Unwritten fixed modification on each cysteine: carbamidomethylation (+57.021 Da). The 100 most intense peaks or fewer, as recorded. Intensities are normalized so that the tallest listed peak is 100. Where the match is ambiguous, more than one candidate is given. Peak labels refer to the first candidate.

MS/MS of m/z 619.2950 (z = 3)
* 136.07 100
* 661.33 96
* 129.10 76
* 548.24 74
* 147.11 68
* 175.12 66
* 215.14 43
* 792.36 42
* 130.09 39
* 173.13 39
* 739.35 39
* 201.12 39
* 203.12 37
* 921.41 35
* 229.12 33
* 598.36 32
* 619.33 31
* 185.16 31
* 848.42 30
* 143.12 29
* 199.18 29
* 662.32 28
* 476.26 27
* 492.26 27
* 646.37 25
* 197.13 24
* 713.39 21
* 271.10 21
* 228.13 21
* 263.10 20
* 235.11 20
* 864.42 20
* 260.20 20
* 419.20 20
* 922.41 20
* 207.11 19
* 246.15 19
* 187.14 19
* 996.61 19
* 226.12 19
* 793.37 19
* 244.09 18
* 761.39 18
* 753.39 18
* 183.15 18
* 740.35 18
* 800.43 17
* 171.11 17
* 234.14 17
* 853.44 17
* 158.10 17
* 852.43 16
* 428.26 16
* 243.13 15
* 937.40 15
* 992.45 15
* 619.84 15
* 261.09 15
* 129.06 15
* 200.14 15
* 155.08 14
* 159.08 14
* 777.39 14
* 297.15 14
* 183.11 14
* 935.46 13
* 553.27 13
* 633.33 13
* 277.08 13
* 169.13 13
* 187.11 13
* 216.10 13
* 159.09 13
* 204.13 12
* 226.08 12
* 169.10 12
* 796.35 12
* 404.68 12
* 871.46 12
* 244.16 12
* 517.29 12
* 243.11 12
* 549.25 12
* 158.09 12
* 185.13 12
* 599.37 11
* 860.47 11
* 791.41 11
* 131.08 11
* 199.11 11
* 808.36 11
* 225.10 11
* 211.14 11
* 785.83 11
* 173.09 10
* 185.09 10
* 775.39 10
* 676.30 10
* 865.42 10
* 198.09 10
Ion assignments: 175.12 [y1 +R], 246.15 [y2 +A], 492.26 [y4 +M(+15.99)V], 777.39 [y7 +DGI], 864.42 [y8 +S], 935.46 [y9 +A], 419.20 [b3 +RFD], 548.24 [b4 +E], 661.33 [b5 +I], 792.36 [b6 +M], 921.41 [b7 +E], 992.45 [b8 +A], 158.09 [y1-NH3], 428.26 [y4-CH4SO], 598.36 [y6-CH4SO], 713.39 [y7-CH4SO], 800.43 [y8-CH4SO], 871.46 [y9-CH4SO], 633.33 [a5], 549.25 [b4 isotope], 599.37 [y6-CH4SO isotope], 793.37 [b6 isotope], 865.42 [y8 isotope], 922.41 [b7 isotope]
Candidates:
#1 RFDEIMEASDGIM(+15.99)VAR - 0.60
#2 RFDEIM(+15.99)EASDGIMVAR - 0.35
The site of the modification is ambiguous.

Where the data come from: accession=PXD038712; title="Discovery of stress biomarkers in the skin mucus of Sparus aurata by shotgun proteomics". The analysed material came from Sparus aurata. Sample conditions: material: skin mucus; treatment: hypoxia. Proteolysis: trypsin. Acquisition was done on Q Exactive.